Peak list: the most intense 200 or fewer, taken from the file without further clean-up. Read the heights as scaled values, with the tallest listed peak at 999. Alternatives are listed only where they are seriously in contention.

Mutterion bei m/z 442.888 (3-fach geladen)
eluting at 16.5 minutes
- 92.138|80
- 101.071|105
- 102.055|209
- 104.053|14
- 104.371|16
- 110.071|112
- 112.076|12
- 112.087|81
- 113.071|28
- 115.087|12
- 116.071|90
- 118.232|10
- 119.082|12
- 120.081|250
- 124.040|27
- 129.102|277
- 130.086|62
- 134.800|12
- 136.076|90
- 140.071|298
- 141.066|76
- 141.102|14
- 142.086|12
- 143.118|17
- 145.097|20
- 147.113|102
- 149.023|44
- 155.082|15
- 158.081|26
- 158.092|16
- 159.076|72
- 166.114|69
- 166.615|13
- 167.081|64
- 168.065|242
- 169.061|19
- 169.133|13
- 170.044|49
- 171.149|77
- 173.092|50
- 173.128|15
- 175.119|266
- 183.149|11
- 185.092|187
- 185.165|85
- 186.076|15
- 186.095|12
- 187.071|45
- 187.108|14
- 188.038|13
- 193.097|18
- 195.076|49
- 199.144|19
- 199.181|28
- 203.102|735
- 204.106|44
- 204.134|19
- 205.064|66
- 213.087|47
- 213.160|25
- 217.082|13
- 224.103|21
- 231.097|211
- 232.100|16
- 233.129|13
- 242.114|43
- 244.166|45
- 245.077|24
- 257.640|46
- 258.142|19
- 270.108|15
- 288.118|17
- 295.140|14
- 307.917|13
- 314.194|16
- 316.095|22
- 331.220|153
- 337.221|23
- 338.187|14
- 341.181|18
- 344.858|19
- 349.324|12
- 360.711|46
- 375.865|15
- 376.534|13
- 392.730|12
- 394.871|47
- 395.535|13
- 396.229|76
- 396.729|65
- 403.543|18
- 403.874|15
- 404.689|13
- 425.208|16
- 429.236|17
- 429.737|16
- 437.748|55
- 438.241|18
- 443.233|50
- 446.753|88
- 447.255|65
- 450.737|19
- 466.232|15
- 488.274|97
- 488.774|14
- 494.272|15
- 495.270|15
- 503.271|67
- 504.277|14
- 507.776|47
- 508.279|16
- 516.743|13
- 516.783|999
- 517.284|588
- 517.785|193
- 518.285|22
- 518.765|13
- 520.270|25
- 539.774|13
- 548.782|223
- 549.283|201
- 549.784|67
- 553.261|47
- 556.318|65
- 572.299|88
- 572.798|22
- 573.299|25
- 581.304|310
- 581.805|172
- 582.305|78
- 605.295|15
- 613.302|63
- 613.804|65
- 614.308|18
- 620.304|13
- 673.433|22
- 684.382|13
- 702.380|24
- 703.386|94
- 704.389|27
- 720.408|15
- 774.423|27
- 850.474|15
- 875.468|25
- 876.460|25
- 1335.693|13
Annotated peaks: 102.055 E immonium; 104.053 M immonium; 112.087 R-NH3 immonium; 120.081 F immonium; 158.092 y1-NH3; 166.114 y2 2+; 166.615 y2 2+ isotope; 175.119 y1; 203.102 a2; 204.106 a2 isotope; 213.087 b2-H2O; 231.097 b2; 232.100 b2 isotope; 270.108 b3-H2O; 288.118 b3; 314.194 y2-NH3; 331.220 y2; 360.711 y5 2+; 396.229 y6 2+; 396.729 y6 2+ isotope; 437.748 y7-H2O 2+; 438.241 y7-NH3 2+; 446.753 y7 2+; 447.255 y7 2+ isotope; 488.274 y8-CH4SO 2+; 488.774 y8-CH4SO 2+ isotope; 516.783 y9-CH4SO 2+; 517.284 y9-CH4SO 2+ isotope; 517.785 y9-CH4SO 2+ 2nd isotope; 518.285 y9-CH4SO 2+ 3rd isotope; 520.270 y8 2+; 539.774 y9-H2O 2+; 548.782 y9 2+; 549.283 y9 2+ isotope; 549.784 y9 2+ 2nd isotope; 556.318 y4-NH3; 581.304 y10-CH4SO 2+; 581.805 y10-CH4SO 2+ isotope; 582.305 y10-CH4SO 2+ 2nd isotope; 613.302 y10 2+; 613.804 y10 2+ isotope; 614.308 y10 2+ 2nd isotope; 703.386 y5-NH3; 704.389 y5-NH3 isotope; 720.408 y5; 774.423 y6-NH3; 875.468 y7-NH3
Match: TEGM[+15.9949]TAFLERR (confidence 99%)
Modifications: oxidation on M4 | Calculated mass: 1325.6398 Da | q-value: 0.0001 | Taxon: Roseburia intestinalis | Observed mass: 1325.642 Da

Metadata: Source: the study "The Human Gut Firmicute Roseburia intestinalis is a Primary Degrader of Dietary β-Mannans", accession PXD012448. The sample was prepared from Roseburia intestinalis L1-82. Mid-exponential cultures; bead-beating lysis, TCA precipitation, SDS-PAGE cut into five slices, in-gel tryptic digestion, C18 ZipTip desalting; nanoLC-MS/MS on Q Exactive; MaxQuant label-free quantification. The sample was digested using trypsin. Fragmentation by HCD; spectra measured on Q Exactive.